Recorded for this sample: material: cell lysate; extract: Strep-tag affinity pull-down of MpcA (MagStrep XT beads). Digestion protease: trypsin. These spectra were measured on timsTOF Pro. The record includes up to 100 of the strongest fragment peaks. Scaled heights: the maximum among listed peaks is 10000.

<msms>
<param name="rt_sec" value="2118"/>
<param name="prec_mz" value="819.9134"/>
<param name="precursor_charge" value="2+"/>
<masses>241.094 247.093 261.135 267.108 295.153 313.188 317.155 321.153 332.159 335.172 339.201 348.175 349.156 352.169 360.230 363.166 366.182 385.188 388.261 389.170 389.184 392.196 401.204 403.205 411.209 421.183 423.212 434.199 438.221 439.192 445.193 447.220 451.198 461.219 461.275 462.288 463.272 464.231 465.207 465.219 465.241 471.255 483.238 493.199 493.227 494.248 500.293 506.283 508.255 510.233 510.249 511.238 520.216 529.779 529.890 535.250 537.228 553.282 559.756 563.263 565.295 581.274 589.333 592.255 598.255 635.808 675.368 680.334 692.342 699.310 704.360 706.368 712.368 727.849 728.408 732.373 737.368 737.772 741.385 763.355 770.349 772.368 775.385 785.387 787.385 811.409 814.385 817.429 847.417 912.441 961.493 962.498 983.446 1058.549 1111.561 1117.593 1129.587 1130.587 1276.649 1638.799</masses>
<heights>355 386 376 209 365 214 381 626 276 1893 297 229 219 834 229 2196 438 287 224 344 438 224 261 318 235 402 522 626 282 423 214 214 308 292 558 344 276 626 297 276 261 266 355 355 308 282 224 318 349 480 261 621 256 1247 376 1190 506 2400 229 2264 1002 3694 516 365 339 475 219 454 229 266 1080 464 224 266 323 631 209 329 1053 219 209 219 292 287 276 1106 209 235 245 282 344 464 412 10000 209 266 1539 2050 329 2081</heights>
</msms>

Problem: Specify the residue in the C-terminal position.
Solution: It is lysine (K).

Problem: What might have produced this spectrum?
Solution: ASGFFAPSGIDQTNVK
Estimated confidence: very high

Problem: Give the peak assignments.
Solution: a4 (335.172); GFF internal (352.169); y3 (360.230); b4 (363.166); FFA internal (366.182); y4 (461.275); b5 (510.233); y10 2+ (529.779); a6 (553.282); b6-H2O (563.263); y11 2+ (565.295); b6 (581.274); y5 (589.333); y6 (704.360); y13 2+ (712.368); y14-NH3 2+ (732.373); y15-H2O 2+ (775.385); p-NH3 2+ (811.409); y7 (817.429); y9 (961.493); y10 (1058.549); y11-H2O (1111.561); y11 (1129.587); y11 isotope (1130.587); y12 (1276.649)

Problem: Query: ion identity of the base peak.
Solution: Peak m/z 1058.549 -> y10: the last 10 residues (PSGIDQTNVK), charge 1+.